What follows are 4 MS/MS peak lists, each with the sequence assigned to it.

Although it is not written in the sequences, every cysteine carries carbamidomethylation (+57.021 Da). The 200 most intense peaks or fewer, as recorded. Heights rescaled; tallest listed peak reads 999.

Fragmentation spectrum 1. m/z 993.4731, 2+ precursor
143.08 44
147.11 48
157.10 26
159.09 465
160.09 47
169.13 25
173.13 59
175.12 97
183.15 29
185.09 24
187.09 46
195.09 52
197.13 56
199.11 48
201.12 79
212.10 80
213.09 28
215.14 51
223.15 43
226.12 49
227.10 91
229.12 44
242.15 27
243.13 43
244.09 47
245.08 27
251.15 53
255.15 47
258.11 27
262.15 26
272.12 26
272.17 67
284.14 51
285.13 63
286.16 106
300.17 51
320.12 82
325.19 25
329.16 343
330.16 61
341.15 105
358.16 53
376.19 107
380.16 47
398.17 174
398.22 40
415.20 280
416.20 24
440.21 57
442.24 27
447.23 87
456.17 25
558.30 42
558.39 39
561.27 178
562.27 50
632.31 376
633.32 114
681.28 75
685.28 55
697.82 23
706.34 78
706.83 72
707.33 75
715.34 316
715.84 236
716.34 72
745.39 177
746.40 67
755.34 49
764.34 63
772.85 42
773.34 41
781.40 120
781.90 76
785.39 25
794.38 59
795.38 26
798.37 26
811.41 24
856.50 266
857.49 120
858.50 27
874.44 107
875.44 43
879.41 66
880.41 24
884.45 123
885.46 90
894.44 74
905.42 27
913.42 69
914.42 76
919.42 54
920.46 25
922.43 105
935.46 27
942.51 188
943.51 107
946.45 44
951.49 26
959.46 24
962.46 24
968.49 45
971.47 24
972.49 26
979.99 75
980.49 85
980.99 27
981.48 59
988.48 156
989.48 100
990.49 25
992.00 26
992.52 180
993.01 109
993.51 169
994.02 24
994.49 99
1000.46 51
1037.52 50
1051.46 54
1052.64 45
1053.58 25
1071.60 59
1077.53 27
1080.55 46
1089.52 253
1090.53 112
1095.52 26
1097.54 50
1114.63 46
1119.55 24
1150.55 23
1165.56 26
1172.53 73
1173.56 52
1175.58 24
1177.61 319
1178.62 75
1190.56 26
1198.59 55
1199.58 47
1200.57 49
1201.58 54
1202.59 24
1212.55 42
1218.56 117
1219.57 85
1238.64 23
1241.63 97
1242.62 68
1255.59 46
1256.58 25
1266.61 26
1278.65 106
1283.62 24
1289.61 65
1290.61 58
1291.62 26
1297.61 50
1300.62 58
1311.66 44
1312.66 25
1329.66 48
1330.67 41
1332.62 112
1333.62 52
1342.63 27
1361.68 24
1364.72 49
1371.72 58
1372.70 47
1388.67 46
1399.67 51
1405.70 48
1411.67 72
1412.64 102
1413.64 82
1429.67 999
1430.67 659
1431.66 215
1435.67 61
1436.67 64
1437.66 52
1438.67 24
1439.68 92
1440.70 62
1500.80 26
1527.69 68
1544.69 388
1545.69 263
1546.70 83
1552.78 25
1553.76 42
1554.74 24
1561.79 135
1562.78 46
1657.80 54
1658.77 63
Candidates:
1. [Carbamyl]-VWLDPNETNEIANANSR - very strong, 99%
Fragment assignments: b1 143.08, W immonium 159.09, W immonium iso1 160.09, y1 175.12, internal-DP-28 185.09, internal-LD-28 201.12, internal-PN 212.10, internal-DP 213.09, internal-EI-28 215.14, internal-LD 229.12, internal-EI 243.13, internal-NE 244.09, y2 262.15, internal-WL-28 272.17, internal-WL 300.17, b2 329.16, b2 iso1 330.16, internal-PNE 341.15, y3 376.19, internal-WLD 415.20, internal-WLD iso1 416.20, internal-LDPN 440.21, b3 442.24, y4 447.23, internal-DPNE 456.17, y5 561.27, y5 iso1 562.27, y6 632.31, y6 iso1 633.32, internal-PNETNE 685.28, y13-18(2+) 706.34, y13-17(2+) 706.83, y13-17(2+) iso1 707.33, y13(2+) 715.34, y13(2+) iso1 715.84, y13(2+) iso2 716.34, y7 745.39, y7 iso1 746.40, y14-17(2+) 764.34, y14(2+) 772.85, y8 874.44, y8 iso1 875.44, b7-18 879.41, b7-18 iso1 880.41, y16-18(2+) 913.42, y16(2+) 922.43, y9 988.48, y9 iso1 989.48, y10 1089.52, y10 iso1 1090.53, y11 1218.56, y11 iso1 1219.57, y12 1332.62, y12 iso1 1333.62, y13-17 1412.64, y13-17 iso1 1413.64, y13 1429.67, y13 iso1 1430.67, y13 iso2 1431.66, y14 1544.69, y14 iso1 1545.69, y14 iso2 1546.70

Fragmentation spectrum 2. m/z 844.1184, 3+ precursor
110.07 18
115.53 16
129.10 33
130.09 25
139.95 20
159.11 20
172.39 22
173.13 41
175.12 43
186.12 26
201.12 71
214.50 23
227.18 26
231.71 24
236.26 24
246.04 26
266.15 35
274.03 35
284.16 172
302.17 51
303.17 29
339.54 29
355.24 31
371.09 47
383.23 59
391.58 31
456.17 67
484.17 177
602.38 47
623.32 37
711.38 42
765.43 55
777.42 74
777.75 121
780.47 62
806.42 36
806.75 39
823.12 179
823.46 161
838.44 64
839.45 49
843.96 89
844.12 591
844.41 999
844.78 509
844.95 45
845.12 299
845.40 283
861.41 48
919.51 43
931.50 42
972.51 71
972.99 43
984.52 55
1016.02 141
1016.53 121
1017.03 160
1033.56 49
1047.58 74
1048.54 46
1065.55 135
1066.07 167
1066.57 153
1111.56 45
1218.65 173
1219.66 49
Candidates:
1. ISTVVSSKEVNKFQM[Oxidation]AYSNLLR - strong, 90%
Fragment assignments: a2 173.13, y1 175.12, b2 201.12, b3-18 284.16, b3 302.17, internal-SSK 303.17, b4-18 383.23, y5 602.38, y6 765.43, y20(3+) 777.42, y20(3+) iso1 777.75, precursor-17(3+) 838.44, precursor(3+) 844.12, y8-64 919.51, b9 931.50, y16(2+) 972.51, y17(2+) 1016.02, b19(2+) 1065.55, y9 1111.56

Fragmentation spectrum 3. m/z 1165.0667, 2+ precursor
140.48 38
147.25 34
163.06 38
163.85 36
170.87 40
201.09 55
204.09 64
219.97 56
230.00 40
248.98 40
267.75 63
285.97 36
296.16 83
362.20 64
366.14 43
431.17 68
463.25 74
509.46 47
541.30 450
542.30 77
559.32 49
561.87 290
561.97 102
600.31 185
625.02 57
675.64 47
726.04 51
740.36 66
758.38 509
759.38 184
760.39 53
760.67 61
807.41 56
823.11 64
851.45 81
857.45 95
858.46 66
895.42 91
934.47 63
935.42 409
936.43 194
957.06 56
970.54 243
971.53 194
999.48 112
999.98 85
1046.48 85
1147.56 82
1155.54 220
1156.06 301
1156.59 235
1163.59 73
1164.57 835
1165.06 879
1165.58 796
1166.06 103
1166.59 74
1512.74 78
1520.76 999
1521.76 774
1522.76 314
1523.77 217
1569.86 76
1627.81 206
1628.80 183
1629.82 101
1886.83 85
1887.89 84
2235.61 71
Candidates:
1. EAIQCVDNNQSVLVSAHTSAGK with an M+1 precursor - strong, 90%
Fragment assignments: b2 201.09, b3-18 296.16, y4 362.20, y5 463.25, y6 600.31, y8 758.38, y8 iso1 759.38, y8 iso2 760.39, y9 857.45, y9 iso1 858.46, y10 970.54, y10 iso1 971.53, y19-17(2+) 999.48, y19-17(2+) iso1 999.98, precursor-17(2+) 1156.06, precursor(2+) 1164.57, precursor(2+) iso1 1165.06, y16 1627.81, y16 iso1 1628.80

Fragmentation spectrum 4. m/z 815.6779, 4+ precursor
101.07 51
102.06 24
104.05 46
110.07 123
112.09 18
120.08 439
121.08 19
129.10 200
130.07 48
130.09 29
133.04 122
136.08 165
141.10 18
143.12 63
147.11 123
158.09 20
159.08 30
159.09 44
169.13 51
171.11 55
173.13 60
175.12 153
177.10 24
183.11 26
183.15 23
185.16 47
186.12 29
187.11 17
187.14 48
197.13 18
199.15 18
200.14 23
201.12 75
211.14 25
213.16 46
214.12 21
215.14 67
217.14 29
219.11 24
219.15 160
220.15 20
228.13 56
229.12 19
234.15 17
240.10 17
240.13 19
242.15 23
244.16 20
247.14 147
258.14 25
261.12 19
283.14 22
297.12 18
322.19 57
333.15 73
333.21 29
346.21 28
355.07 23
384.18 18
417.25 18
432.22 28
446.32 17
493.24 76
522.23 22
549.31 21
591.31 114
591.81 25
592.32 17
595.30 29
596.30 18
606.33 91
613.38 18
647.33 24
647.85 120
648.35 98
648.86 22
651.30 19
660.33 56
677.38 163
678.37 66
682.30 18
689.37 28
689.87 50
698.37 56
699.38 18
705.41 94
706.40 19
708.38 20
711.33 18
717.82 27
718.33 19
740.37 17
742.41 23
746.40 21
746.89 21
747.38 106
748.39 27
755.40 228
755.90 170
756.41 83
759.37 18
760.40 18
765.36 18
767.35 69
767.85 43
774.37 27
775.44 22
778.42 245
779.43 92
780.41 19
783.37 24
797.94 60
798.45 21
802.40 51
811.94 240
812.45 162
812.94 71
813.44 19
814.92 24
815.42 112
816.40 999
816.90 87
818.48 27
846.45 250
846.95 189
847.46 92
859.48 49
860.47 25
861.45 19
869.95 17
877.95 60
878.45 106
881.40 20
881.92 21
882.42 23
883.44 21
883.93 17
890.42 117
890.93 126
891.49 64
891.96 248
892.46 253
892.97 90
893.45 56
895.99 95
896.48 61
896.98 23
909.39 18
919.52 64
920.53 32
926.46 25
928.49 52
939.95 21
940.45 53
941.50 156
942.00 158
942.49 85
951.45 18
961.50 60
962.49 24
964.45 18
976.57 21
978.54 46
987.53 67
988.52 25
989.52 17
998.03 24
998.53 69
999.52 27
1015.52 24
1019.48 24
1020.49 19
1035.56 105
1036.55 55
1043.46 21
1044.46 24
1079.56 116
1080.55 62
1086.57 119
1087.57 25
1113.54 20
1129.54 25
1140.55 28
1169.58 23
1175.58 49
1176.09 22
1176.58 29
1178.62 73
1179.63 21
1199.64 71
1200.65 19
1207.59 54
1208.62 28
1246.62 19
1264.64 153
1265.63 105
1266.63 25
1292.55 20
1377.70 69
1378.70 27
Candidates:
1. RAAAYNLVQHGITNLCVIGGDGSLTGANIFR with an M+1 precursor - strong, 90%
Fragment assignments: Q immonium 101.07, H immonium 110.07, R-17 immonium 112.09, F immonium 120.08, F immonium iso1 121.08, C(cam) immonium 133.04, Y immonium 136.08, internal-GI-28 143.12, y1-17 158.09, internal-TG 159.08, internal-GI 171.11, internal-SL-28 173.13, y1 175.12, b4-17(2+) 177.10, internal-SL-18 183.11, internal-LV-28 185.16, internal-IT-28 187.14, internal-IT-18 197.13, internal-NL-28 200.14, internal-SL 201.12, internal-LV 213.16, internal-AAA 214.12, internal-IT 215.14, internal-NL 228.13, b5-18(2+) 258.14, y2 322.19, y4 549.31, b11(2+) 591.31, b11(2+) iso1 591.81, b11(2+) iso2 592.32, y12-18(2+) 595.30, b6 647.33, b12(2+) 647.85, b12(2+) iso1 648.35, b12(2+) iso2 648.86, y6 677.38, y14(2+) 689.37, b13-17(2+) 689.87, b13(2+) 698.37, b7-18 742.41, b14-18(2+) 746.40, b14-17(2+) 746.89, b14(2+) 755.40, b14(2+) iso1 755.90, b7 760.40, y7 778.42, y7 iso1 779.43, b15(2+) 811.94, b15(2+) iso1 812.45, b8 859.48, b25(3+) 861.45, b16-17(2+) 883.44, y8 891.49, b16(2+) 891.96, b16(2+) iso1 892.46, b16(2+) iso2 892.97, b17(2+) 941.50, b17(2+) iso1 942.00, b17(2+) iso2 942.49, y9-17 961.50, y9 978.54, b9 987.53, b18(2+) 998.03, b18(2+) iso1 998.53, y10 1035.56, b23-18(2+) 1175.58, b23-18(2+) iso1 1176.09, y12 1207.59, y13-18 1246.62, y13 1264.64, y14 1377.70, y14 iso1 1378.70

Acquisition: The biological material was derived from Homo sapiens. enzyme=trypsin. Peptides were fragmented with HCD.